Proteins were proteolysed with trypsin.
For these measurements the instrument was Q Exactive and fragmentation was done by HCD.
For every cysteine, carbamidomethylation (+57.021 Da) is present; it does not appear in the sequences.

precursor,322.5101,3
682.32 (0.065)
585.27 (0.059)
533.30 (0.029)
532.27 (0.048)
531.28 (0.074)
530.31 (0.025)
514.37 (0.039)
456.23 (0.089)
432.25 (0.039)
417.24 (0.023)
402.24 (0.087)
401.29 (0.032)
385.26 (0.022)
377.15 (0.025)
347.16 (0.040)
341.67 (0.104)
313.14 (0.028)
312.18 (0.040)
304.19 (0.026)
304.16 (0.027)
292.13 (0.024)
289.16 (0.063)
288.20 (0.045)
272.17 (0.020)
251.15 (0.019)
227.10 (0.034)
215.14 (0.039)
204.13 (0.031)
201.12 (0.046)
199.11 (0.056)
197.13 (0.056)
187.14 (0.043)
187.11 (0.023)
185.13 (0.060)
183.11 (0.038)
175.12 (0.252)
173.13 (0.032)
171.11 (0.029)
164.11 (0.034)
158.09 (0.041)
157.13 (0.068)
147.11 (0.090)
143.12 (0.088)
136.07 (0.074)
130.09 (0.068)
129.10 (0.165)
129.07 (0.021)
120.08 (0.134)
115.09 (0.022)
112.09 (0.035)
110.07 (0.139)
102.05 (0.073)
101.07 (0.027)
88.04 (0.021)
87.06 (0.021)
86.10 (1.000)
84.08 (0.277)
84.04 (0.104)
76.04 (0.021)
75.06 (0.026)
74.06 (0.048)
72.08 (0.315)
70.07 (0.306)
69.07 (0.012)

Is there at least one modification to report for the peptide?
Modifications to report: none.

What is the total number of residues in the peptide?
Its length is 9 residues.

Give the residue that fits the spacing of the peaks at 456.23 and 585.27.
The peaks are 129.04 apart, matching glutamate (E) with residue mass 129.04.

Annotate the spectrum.
y1 +R 175.12
y2 +H 312.18
y4 +SG 456.23
y5 +E 585.27
y6 +P 682.32
y6^2 341.67
b2 +LA 185.13
y1-17 158.09
a2 157.13
int. AV-28 143.12
int. AV 171.11
int. VP 197.13
int. PE-28 199.11
int. PE 227.10
imm(P) 70.07
imm(V) 72.08
imm(E-18) 84.04
imm(L/I) 86.10
imm(E) 102.05
imm(H) 110.07
imm(R-17) 112.09

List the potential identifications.
LAVPESGHR
Conf.: secure
Also possible: none found

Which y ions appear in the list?
y1, y2, y4, y5 and y6.

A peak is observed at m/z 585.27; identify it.
The peak at m/z 585.27 belongs to y5, i.e. the last 5 residues (ESGHR), charge 1+.

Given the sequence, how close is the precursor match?
Using the theoretical m/z of 322.5103, one obtains an error of -0.6 ppm.